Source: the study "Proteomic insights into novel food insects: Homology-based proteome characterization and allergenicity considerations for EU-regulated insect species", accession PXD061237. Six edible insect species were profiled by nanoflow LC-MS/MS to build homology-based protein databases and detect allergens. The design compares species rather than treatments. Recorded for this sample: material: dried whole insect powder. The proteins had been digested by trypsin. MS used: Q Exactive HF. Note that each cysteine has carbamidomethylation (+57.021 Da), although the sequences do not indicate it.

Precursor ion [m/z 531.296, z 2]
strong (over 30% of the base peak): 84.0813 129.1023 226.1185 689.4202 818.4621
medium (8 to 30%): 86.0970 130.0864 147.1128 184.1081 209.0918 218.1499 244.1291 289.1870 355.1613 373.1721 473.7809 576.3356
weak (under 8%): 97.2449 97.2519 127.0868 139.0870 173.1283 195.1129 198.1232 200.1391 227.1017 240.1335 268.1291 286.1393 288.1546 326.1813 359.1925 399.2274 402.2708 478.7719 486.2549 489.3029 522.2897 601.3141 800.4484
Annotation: 147.11 is y1 | 218.15 is y2 | 289.19 is y3 | 402.27 is y4 | 489.30 is y5 | 576.34 is y6 | 689.42 is y7 | 818.46 is y8 | 473.78 is y9 2+ | 244.13 is b2 | 373.17 is b3 | 486.25 is b4 | 129.10 is y1-H2O | 130.09 is y1-NH3 | 200.14 is y2-H2O | 800.45 is y8-H2O | 226.12 is b2-H2O | 227.10 is b2-NH3 | 355.16 is b3-H2O | 522.29 is p-H2O 2+ | 288.15 is internal ISS | 359.19 is internal SSLA | 84.08 is immonium K-NH3 | 86.10 is immonium L/I
Assignment: DKEISSLAAK (99%)
Mods: none; Molecular formula: C45H80N12O17; Calculated monoisotopic mass: 1060.5764 Da; Intensity explained: 84%; Bond coverage: 9 of 9; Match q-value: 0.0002; Neutral mass: 1060.577 Da